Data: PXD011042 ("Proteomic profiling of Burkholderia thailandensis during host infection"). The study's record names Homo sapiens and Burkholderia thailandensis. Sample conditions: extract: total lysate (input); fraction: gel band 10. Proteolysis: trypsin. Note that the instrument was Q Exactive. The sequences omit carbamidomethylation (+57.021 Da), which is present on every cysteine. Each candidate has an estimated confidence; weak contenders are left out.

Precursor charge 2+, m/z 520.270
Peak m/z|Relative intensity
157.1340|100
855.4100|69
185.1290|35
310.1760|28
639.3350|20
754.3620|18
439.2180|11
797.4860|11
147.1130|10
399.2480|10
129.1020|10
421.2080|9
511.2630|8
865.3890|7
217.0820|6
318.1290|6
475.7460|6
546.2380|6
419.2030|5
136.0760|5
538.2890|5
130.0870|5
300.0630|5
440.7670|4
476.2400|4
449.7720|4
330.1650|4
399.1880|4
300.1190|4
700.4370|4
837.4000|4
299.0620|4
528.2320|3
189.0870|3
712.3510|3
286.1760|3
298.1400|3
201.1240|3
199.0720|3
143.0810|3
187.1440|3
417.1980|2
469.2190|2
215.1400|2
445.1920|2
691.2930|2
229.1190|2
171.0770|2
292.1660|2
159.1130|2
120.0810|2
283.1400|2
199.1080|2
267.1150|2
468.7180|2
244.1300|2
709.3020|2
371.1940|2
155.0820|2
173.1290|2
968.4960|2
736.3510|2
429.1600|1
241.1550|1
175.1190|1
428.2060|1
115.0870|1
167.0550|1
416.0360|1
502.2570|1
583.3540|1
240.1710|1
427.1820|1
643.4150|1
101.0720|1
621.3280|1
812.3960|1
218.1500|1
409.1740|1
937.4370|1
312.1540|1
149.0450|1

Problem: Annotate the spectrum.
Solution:
147.1130	y1
310.1760	y2
439.2180	y3
538.2890	y4
639.3350	y5
754.3620	y6
855.4100	y7
428.2060	y7++
968.4960	y8
185.1290	b2
286.1760	b3
502.2570	b5
129.1020	y1-H2O
130.0870	y1-NH3
292.1660	y2-H2O
421.2080	y3-H2O
621.3280	y5-H2O
736.3510	y6-H2O
837.4000	y7-H2O
419.2030	y7-H2O++
475.7460	y8-H2O++
476.2400	y8-NH3++
712.3510	b7-H2O
157.1340	a2
511.2630	precursor-H2O++
173.1290	int. TV-CO
187.1440	int. LT-CO
189.0870	int. TD-CO
199.0720	int. TD-H2O
201.1240	int. TV
215.1400	int. LT
217.0820	int. TD
229.1190	int. VE
300.1190	int. TDT-H2O
312.1540	int. LTD-H2O
318.1290	int. TDT
330.1650	int. LTD
417.1980	int. TDTV
445.1920	int. DTVE
136.0760	imm(Y)

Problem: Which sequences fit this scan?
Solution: ALTDTVEYK
Confidence: secure, 99%
Next best: n/a

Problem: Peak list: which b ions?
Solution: b2, b3 and b5.

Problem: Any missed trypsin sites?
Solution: No missed cleavages.

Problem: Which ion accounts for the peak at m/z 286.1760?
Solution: Peak at m/z 286.1760, assigned b3: the first 3 residues (ALT), charge 1+.

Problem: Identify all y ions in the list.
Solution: y1, y2, y3, y4, y5, y6, y7 and y8.